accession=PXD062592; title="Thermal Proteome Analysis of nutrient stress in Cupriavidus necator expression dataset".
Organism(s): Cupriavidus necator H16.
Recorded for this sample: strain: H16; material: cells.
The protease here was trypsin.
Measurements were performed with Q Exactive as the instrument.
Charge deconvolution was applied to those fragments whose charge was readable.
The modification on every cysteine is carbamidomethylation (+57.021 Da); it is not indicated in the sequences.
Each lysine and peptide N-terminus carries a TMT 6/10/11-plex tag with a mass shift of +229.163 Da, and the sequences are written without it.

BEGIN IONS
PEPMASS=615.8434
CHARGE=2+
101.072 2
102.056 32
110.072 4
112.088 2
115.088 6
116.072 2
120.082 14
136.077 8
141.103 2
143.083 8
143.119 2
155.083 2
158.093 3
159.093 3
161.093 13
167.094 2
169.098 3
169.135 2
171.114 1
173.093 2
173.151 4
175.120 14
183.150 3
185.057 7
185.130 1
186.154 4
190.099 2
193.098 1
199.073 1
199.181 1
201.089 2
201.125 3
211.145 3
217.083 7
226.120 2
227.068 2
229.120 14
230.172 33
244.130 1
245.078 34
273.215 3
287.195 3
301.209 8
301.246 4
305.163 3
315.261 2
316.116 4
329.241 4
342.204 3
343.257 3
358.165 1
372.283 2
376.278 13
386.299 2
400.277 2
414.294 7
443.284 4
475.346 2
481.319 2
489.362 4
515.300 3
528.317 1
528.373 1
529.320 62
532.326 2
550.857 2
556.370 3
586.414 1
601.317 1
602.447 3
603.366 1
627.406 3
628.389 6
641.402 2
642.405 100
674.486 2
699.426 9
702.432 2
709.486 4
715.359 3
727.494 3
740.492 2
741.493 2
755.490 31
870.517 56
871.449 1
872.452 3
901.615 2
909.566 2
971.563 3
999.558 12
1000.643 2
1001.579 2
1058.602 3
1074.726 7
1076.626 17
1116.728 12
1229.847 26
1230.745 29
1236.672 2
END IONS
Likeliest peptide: AIDLIDEAAA, 99%
Molecular formula: C51[13C]4H92N11[15N]O19; Monoisotopic mass: 1229.6706 Da; Error: +1.3 ppm; Bonds covered: 8 of 9; From protein: Chaperone protein ClpB (clpB1, Q0K9H5); Peptide ends: one end was not made by the enzyme; Order not fixed by the main ion series: none
Fragment assignments: 102.056 [immonium E] | 143.083 [y2-H2O] | 161.093 [y2] | 230.172 [tag ion] | 273.215 [a1] | 301.209 [b1] | 316.116 [int. DEA] | 342.204 [int. IDL] | 358.165 [int. IDE] | 386.299 [a2] | 414.294 [b2] | 529.320 [b3] | 642.405 [b4] | 727.494 [a5] | 755.490 [b5] | 870.517 [b6] | 971.563 [a7] | 999.558 [b7]